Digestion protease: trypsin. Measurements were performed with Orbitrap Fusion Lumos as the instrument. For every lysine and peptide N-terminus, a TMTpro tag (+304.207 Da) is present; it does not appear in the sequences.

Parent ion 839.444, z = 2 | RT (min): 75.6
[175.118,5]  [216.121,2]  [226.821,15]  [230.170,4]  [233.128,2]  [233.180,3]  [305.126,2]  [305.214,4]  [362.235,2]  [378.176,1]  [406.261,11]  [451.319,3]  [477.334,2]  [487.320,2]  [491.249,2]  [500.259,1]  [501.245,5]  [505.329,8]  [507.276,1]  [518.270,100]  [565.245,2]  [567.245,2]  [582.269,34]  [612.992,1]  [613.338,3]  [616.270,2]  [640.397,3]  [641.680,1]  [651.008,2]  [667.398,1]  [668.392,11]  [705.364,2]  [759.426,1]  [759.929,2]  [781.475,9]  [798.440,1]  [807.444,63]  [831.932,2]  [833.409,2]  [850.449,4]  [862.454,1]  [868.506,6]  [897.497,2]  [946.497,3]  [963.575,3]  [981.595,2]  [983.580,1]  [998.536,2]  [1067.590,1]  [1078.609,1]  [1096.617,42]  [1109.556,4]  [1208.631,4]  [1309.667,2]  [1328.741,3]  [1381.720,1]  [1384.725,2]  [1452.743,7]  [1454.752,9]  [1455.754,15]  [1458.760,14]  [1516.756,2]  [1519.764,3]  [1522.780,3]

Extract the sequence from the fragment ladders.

The precursor appears at m/z 839.444 with charge 2+; its neutral mass is 1676.873 Da.

For the b series, read from the N-terminus and start from a proton (1.007):
b1 406.261: +405.254 = T with the terminal +304.21
b2 505.329: +99.068 = V
b3 668.392: +163.063 = Y
b4 781.475: +113.083 = L/I
b5 868.506: +87.031 = S
b6 981.595: +113.089 = L/I
b7 1096.617: +115.022 = D
Going from the last b ion to the whole peptide (MH+ minus water): 563.25 = a gap (residues unknown)

The steps fix TVYLSLD<563.25>, where a mass stands for residues that they leave open. I and L are not distinguished.

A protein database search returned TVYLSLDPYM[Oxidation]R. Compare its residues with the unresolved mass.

PYM[Oxidation]R accounts for the 563.25 gap (calc. 563.253).
Whole peptide: calculated 1676.877 Da, measured 1676.873.

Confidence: firm
Interpreted peaks:
* 175.118 = y1+
* 582.269 = y4+
* 406.261 = b1+
* 505.329 = b2+
* 668.392 = b3+
* 781.475 = b4+
* 868.506 = b5+
* 981.595 = b6+
* 1096.617 = b7+
* 305.126 = y2-NH3+
* 518.270 = y4-CH4SO+
* 565.245 = y4-NH3+
* 833.409 = y7-CH4SO+
* 946.497 = y8-CH4SO+
* 1109.556 = y9-CH4SO+
* 1208.631 = y10-CH4SO+
* 487.320 = b2-H2O+
* 963.575 = b6-H2O+
* 1078.609 = b7-H2O+
* 477.334 = a2+
* 640.397 = a3+
* 807.444 = parent-CH4SO++
* 305.214 = tag ion